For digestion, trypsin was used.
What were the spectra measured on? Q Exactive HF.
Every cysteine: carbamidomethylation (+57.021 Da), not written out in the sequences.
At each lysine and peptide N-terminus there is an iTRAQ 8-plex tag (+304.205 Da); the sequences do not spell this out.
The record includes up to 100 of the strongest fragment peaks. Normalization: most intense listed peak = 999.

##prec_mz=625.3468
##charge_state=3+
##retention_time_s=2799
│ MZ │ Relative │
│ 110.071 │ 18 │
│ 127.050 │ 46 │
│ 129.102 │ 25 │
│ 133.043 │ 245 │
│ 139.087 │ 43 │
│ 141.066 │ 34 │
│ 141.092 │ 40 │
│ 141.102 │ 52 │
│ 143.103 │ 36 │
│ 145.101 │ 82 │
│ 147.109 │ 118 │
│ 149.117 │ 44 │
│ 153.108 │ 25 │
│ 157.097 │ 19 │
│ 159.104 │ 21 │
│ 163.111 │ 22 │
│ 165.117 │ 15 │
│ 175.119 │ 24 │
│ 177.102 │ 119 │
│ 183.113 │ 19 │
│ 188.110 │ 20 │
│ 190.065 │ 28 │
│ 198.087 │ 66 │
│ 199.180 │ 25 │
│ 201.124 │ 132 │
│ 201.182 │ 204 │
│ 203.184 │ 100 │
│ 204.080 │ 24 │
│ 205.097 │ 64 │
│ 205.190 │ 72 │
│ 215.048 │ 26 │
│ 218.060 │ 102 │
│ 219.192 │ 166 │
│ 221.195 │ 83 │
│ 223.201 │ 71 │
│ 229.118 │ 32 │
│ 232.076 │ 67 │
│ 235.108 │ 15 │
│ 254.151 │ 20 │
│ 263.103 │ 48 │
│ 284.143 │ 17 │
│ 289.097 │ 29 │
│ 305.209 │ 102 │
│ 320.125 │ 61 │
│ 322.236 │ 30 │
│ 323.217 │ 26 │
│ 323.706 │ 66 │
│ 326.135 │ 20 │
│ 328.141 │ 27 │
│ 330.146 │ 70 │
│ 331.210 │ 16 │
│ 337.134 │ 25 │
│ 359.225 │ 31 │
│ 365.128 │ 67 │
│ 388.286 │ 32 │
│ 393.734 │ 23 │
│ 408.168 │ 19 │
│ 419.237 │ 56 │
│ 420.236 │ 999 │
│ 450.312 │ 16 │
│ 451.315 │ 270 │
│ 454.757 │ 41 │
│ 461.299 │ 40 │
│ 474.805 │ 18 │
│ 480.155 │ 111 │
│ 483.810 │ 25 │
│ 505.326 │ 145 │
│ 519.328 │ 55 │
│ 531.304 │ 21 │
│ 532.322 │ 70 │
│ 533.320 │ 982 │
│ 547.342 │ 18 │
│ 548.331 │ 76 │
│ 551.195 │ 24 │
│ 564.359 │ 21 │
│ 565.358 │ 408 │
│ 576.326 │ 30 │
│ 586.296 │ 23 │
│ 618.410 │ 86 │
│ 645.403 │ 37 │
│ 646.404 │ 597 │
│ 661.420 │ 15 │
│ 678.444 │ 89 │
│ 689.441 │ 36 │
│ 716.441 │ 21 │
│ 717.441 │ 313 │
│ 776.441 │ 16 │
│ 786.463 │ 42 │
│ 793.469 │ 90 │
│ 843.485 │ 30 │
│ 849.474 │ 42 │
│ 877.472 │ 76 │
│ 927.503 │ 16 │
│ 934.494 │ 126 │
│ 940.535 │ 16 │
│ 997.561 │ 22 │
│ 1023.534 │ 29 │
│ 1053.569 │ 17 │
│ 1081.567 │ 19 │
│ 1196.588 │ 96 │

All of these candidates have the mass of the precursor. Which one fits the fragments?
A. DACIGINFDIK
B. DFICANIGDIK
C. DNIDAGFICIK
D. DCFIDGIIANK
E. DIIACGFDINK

Result: E, DIIACGFDINK. Matching the b and y ions to the spectrum gives 4 for A, 2 for B, 2 for C, 3 for D and 14 for E.

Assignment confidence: almost certain, 99%
Peak assignments:
420.236,b1
533.320,b2
646.404,b3
565.358,y2
717.441,b4
451.315,y1
133.043,C(cam) immonium
505.326,a2
201.124,internal-DI-CO
934.494,b6
177.102,internal-GF-CO
480.155,internal-CGFD
218.060,internal-CG
305.209,intact tag
1196.588,b8
793.469,y4
678.444,y3
618.410,a3
877.472,b5
548.331,y2-NH3
232.076,internal-AC
365.128,internal-CGF
205.097,internal-GF
320.125,internal-GFD
263.103,internal-FD
849.474,a5
229.118,internal-DI
289.097,internal-ACG
190.065,internal-CG-CO
204.080,internal-AC-CO
997.561,y6
1081.567,b7
1053.569,a7
940.535,y5
776.441,y4-NH3
331.210,y3-NH3²⁺
661.420,y3-NH3
235.108,internal-FD-CO